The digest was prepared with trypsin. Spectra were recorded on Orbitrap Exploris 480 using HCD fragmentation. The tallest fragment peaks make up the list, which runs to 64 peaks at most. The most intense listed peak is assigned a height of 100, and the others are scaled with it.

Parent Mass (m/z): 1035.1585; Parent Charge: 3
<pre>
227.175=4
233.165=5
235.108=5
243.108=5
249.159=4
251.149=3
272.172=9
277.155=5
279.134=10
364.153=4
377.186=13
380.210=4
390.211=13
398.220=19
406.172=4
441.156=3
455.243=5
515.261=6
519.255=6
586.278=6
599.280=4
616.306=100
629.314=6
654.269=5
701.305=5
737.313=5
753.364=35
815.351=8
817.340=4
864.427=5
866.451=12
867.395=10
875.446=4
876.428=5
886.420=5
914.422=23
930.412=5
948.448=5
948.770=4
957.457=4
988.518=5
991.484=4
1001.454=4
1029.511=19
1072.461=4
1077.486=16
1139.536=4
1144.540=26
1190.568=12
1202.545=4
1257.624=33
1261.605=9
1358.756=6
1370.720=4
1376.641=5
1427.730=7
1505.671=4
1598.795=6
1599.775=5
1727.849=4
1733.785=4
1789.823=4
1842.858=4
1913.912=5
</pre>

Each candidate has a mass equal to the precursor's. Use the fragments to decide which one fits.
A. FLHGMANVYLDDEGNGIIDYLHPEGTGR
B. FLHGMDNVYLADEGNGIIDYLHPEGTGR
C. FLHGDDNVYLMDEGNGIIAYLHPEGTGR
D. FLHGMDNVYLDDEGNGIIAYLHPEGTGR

B. Count the b and y ions that match: 25 for A, 32 for B, 10 for C and 18 for D.

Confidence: 99%
Labelled peaks: 390.211 y4; 519.255 y5; 616.306 y6; 753.364 y7; 377.186 y7^2+; 866.451 y8; 1029.511 y9; 515.261 y9^2+; 1144.540 y10; 1257.624 y11; 629.314 y11^2+; 1370.720 y12; 1427.730 y13; 1598.795 y15; 1727.849 y16; 864.427 y16^2+; 1842.858 y17; 1913.912 y18; 957.457 y18^2+; 398.220 b3; 455.243 b4; 586.278 b5; 701.305 b6; 815.351 b7; 914.422 b8; 1077.486 b9; 1190.568 b10; 1261.605 b11; 1376.641 b12; 1505.671 b13; 1733.785 b16; 867.395 b16^2+; 599.280 y6-NH3; 948.448 y18-H2O^2+; 380.210 b3-H2O; 233.165 a2; 227.175 int II; 249.159 int YL-CO; 251.149 int LH; 277.155 int YL; 441.156 int HGMD